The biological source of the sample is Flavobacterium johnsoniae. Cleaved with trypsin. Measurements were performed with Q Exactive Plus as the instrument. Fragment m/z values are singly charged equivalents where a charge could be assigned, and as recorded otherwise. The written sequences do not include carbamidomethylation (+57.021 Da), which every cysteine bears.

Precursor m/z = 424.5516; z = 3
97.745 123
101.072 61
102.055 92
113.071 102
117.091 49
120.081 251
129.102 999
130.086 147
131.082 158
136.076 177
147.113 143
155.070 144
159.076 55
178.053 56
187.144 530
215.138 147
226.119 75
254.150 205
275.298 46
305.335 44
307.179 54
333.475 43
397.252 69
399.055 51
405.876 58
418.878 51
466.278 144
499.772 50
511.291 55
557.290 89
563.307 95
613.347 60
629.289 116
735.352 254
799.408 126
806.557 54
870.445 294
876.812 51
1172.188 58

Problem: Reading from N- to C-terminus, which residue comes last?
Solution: Lysine, symbol K.

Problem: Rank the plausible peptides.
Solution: GTDKAGEFYRK, confident, 99%

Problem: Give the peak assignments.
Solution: immonium E (102.055) | immonium F (120.081) | y1-H2O+ (129.102) | y1-NH3+ (130.086) | a2+ (131.082) | immonium Y (136.076) | y1+ (147.113) | b2+ (159.076) | y4++ (307.179) | parent-NH3+++ (418.878) | y3+ (466.278) | y8++ (499.772) | y9++ (557.290) | y4+ (613.347) | y6+ (799.408) | y7+ (870.445)

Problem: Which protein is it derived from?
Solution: 3-hydroxyacyl-CoA dehydrogenase (BKM63_23045, A0A1J7BM10), residues 353 to 363 (not unique: other genes encoding it, 1).

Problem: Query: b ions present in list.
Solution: b2.